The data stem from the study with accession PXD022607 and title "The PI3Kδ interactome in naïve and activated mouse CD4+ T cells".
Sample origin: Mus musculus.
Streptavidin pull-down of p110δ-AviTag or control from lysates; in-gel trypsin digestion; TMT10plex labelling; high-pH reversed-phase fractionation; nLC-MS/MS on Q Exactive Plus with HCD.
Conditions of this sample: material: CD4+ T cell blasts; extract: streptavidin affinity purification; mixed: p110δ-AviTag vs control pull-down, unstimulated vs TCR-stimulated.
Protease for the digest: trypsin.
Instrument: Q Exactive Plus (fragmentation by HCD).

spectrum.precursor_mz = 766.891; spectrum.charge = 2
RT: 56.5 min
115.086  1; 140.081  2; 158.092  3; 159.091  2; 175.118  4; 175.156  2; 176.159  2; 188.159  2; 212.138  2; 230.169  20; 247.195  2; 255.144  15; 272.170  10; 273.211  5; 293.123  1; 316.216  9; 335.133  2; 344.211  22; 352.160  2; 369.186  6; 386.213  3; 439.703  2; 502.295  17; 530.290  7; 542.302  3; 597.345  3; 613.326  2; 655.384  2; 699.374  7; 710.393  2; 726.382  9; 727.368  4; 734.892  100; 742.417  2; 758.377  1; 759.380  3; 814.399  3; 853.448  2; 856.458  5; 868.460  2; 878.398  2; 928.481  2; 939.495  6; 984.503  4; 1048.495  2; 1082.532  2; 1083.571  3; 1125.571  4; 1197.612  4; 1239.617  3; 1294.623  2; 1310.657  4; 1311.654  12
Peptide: [+229.1629]-NWM[+15.9949]NSLGVNPR - 0.99
Modified residues: a TMT 6/10/11-plex tag on the N-terminus and oxidation on M3
Molecular formula: C63[13C]4H106N19[15N]O19S
Intensity explained: 77%
Bond coverage: 10 of 10
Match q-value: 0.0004
From protein: Plastin-2 (Lcp1, Q61233)
Residues: 402-412
Order taken from the database: none
Explained peaks: [(158.092, "y1-NH3"), (159.091, "W immonium"), (175.118, "y1"), (230.169, "tag ion"), (255.144, "y2-NH3"), (272.170, "y2"), (316.216, "a1"), (344.211, "b1"), (369.186, "y3-NH3"), (386.213, "y3"), (502.295, "a2"), (530.290, "b2"), (542.302, "y5"), (613.326, "b3-CH4SO"), (655.384, "y6"), (727.368, "b4-CH4SO"), (734.892, "p-CH4SO++"), (742.417, "y7"), (758.377, "p-NH3++"), (814.399, "b5-CH4SO"), (856.458, "y8"), (878.398, "b5"), (939.495, "y9-CH4SO"), (984.503, "b7-CH4SO"), (1048.495, "b7"), (1083.571, "b8-CH4SO"), (1125.571, "y10-CH4SO"), (1197.612, "b9-CH4SO")]